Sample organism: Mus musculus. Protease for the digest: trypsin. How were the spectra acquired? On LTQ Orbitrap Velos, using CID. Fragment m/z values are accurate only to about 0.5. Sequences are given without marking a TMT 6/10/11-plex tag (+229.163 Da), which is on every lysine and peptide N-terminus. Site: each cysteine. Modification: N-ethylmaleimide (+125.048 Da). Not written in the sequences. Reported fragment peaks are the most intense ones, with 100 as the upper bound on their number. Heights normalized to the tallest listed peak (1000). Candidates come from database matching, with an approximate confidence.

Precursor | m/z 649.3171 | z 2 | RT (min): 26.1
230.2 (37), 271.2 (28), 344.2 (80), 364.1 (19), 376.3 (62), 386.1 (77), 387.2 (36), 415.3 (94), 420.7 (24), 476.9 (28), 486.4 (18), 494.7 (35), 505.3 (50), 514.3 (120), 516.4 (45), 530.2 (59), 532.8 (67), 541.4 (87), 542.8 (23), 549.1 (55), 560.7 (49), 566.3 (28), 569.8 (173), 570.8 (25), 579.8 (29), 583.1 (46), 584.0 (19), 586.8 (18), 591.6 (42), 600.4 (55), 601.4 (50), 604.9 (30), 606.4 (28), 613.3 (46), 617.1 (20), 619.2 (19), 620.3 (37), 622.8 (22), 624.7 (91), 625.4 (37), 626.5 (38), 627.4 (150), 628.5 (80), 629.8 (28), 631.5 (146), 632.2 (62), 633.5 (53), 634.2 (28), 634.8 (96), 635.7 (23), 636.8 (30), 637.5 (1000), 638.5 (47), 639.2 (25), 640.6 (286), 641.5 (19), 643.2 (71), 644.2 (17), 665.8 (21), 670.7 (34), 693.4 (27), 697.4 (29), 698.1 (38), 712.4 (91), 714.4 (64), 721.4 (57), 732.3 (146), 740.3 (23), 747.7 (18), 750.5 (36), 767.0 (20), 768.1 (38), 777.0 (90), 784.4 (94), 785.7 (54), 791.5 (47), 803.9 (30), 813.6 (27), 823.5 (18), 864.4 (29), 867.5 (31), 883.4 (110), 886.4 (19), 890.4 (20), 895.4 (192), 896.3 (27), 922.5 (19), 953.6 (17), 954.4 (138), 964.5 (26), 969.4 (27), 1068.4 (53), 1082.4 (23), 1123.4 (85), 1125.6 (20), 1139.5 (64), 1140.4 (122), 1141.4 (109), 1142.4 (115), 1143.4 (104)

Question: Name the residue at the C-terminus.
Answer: Arginine (R).

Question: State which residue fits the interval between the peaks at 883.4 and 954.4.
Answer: Measured gap 71.0 versus residue mass 71.0: a match to alanine (A).

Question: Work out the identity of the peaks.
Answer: 566.3 = y3 +YCR; 784.4 = y5 +SM; 883.4 = y6 +V; 954.4 = y7 +A; 344.2 = b1 +N; 415.3 = b2 +A; 514.3 = b3 +V; 601.4 = b4 +S; 732.3 = b5 +M; 895.4 = b6 +Y; 1123.4 = b7 +C; 386.1 = y2-17; 714.4 = b5-18; 867.5 = a6; 640.6 = p-18^2; 896.3 = b6 13C

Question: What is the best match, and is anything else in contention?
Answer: NAVSMYCR
Confidence: 0.99
Could also be: none found

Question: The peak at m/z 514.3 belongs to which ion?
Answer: Assignment for m/z 514.3: b3, i.e. the first 3 residues (NAV), charge 1+.

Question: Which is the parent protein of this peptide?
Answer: Protein FAM91A1 (Fam91a1, Q3UVG3), residues 284 to 291.

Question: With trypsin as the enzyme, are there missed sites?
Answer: It has none.